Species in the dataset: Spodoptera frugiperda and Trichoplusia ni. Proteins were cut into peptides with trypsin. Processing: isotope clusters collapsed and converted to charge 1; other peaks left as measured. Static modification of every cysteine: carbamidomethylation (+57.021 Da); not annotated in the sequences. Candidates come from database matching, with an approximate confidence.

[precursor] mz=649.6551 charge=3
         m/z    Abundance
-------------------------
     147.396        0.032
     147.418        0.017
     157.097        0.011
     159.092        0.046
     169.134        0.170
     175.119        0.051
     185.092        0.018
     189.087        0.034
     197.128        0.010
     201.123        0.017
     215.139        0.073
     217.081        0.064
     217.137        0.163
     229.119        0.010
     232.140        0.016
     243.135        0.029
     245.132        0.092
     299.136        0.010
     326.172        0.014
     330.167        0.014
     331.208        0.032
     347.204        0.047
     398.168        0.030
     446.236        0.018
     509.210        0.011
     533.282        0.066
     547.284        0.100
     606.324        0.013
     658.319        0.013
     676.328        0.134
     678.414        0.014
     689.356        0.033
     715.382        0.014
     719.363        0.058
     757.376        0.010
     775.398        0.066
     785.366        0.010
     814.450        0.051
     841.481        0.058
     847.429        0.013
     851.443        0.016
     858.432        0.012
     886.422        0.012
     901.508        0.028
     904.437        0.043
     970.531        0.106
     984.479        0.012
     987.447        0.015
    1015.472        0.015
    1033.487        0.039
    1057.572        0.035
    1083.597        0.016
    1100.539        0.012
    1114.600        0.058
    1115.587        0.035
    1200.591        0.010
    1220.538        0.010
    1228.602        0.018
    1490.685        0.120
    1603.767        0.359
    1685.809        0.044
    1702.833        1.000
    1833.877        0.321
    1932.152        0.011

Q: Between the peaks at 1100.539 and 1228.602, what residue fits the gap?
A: The gap comes to 128.063. The residue that fits is glutamine (Q), residue mass 128.059.

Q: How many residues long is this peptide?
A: Peptide length = 15 residues.

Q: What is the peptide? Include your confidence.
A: LMVINRDEEQWWTAR, probability 99%

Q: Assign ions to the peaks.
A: 1702.833 y13; 1603.767 y12; 1833.877 y14; 217.137 a2; 1490.685 y11; 245.132 b2; 533.282 y4; 719.363 y5; 175.119 y1; 347.204 y3; 159.092 imm W; 1685.809 y13-NH3; 1228.602 b10; 847.429 y6; 1100.539 b9; 1220.538 y9

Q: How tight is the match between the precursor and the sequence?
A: Using the theoretical m/z of 649.6562, one obtains an error of -1.7 ppm.

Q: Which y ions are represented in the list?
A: y1, y3, y4, y5, y6, y9, y11, y12, y13 and y14.

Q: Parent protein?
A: Adapter molecule Crk (LOC118280697, A0A9R0DJG1, Spodoptera frugiperda), residues 155 to 169 (other genes whose proteins hold it: 1).

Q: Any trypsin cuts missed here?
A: 1, located after R6.